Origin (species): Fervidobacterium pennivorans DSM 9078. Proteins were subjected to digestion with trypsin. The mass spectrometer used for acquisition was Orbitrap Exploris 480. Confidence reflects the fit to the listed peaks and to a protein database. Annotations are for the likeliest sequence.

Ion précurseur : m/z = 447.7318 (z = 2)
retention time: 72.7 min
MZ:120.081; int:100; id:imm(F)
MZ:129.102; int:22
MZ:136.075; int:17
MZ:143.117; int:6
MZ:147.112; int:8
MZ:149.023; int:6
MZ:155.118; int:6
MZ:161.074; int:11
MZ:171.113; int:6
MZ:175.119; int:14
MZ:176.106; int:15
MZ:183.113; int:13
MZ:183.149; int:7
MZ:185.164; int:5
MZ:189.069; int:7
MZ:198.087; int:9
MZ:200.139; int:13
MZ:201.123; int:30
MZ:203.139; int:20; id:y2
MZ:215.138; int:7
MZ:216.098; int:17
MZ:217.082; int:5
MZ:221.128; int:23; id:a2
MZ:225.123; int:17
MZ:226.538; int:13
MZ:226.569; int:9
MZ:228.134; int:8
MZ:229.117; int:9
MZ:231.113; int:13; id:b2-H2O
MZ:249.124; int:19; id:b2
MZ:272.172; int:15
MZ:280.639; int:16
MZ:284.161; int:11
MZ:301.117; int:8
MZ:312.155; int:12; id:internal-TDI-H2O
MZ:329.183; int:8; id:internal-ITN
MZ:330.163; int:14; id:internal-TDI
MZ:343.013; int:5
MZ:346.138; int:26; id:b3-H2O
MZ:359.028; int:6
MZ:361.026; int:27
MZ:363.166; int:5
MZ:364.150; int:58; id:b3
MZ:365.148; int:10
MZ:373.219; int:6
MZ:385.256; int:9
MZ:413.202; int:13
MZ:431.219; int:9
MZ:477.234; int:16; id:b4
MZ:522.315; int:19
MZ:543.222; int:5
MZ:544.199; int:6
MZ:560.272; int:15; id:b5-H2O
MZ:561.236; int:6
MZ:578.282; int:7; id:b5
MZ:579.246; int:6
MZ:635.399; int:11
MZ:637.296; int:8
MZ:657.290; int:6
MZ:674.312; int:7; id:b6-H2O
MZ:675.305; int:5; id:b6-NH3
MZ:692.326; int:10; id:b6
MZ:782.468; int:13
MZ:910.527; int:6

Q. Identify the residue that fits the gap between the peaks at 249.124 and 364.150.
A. Gap: 115.026 | Match: aspartate (D) | Residue mass: 115.027

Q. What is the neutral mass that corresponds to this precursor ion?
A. Result 893.449 Da; calc: (m/z − 1.00728) × 2.

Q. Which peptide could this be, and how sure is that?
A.
1. FTDITNLA	0.95

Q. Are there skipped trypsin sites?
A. Count: 0.

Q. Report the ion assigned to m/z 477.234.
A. The peak at m/z 477.234 is b4: the first 4 residues (FTDI), charge 1+.